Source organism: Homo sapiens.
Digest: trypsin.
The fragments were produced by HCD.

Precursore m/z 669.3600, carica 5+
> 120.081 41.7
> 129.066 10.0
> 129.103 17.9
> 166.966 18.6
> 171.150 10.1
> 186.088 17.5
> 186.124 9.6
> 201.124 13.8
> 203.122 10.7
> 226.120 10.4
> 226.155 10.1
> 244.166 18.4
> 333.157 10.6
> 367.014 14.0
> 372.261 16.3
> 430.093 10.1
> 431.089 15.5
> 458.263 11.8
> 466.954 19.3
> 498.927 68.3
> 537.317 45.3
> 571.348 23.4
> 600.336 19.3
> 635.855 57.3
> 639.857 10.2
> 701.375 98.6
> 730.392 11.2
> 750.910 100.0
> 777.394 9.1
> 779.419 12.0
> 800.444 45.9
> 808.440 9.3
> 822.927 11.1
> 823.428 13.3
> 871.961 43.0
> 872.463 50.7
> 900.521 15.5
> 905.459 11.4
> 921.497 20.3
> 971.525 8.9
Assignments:
ion	m/z
y14^2	750.910
y13^2	701.375
y12^2	635.855
y15^2	800.444
imm F	120.081
y11^2	600.336
y2	244.166
y1-H2O	129.103
internal GQ	186.088
y3	372.261
y8	900.521
internal FGQ	333.157
y2-H2O	226.155
internal GK	186.124
Proposed peptide: [+42.0106]-DKLTLGKPLGEGC[+57.0215]FGQVVMAEAVGIDKDKPK (favoured); alternatively DKLTLGK[+42.0106]PLGEGC[+57.0215]FGQVVMAEAVGIDKDKPK (outside chance)
Localization is not certain.
Protein: Fibroblast growth factor receptor 2 (FGFR2, P21802) | Protein positions: 479-509 | Neutral mass: 3341.764 Da